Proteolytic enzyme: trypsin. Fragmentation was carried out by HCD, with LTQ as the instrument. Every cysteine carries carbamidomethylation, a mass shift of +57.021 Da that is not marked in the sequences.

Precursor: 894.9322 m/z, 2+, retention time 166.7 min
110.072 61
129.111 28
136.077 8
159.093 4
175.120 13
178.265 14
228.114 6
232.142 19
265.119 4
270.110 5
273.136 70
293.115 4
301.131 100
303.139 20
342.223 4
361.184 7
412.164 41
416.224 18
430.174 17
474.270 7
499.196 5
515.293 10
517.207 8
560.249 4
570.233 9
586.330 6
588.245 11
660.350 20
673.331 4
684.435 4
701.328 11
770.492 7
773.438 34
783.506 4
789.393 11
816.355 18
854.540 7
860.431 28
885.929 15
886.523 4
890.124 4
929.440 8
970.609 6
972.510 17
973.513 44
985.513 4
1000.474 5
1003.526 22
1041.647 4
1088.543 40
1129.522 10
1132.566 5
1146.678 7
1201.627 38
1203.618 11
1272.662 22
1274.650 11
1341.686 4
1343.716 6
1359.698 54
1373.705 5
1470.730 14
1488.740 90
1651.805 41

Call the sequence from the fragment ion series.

Precursor m/z 894.9322 at 2+ works out to 1787.850 Da neutral mass.

Take water plus a proton (19.018) as the start and read the y series from the C-terminus:
y1 175.120: +156.102 = R
y2 232.142: +57.022 = G
y3 361.184: +129.042 = E
y4 474.270: +113.086 = L/I
y5 660.350: +186.080 = W
y6 789.393: +129.043 = E
y7 860.431: +71.038 = A
y8 973.513: +113.082 = L/I
y9 1088.543: +115.030 = D
y10 1201.627: +113.084 = L/I
y11 1272.662: +71.035 = A
y12 1359.698: +87.036 = S
y13 1488.740: +129.042 = E
y14 1651.805: +163.065 = Y
Step from the last y ion to MH+: 137.05 = H

b series, N-terminal residue first, counted from a proton (1.007):
b2 301.131: +300.124 = a gap that could be H + Y, or N + W
b3 430.174: +129.043 = E
b4 517.207: +87.033 = S
b5 588.245: +71.038 = A
b6 701.328: +113.083 = L/I
b7 816.355: +115.027 = D
b8 929.440: +113.085 = L/I
b9 1000.474: +71.034 = A
b10 1129.522: +129.048 = E

The peptide comes out as HYESALDIAEWLEGR, calculated mass 1787.848 Da. Note that the steps do not separate L from I.

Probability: 99%
Peak identities: 110.072 = imm. H, 136.077 = imm. Y, 159.093 = imm. W, 175.120 = y1+, 232.142 = y2+, 265.119 = int(YE-CO), 273.136 = a2+, 293.115 = int(YE), 301.131 = b2+, 361.184 = y3+, 412.164 = b3-H2O+, 430.174 = b3+, 474.270 = y4+, 499.196 = b4-H2O+, 517.207 = b4+, 560.249 = a5+, 570.233 = b5-H2O+, 588.245 = b5+, 660.350 = y5+, 673.331 = a6+, 701.328 = b6+, 789.393 = y6+, 816.355 = b7+, 860.431 = y7+, 885.929 = precursor-H2O++, 929.440 = b8+, 973.513 = y8+, 1000.474 = b9+, 1088.543 = y9+, 1129.522 = b10+, 1201.627 = y10+, 1272.662 = y11+, 1341.686 = y12-H2O+, 1359.698 = y12+, 1470.730 = y13-H2O+, 1488.740 = y13+, 1651.805 = y14+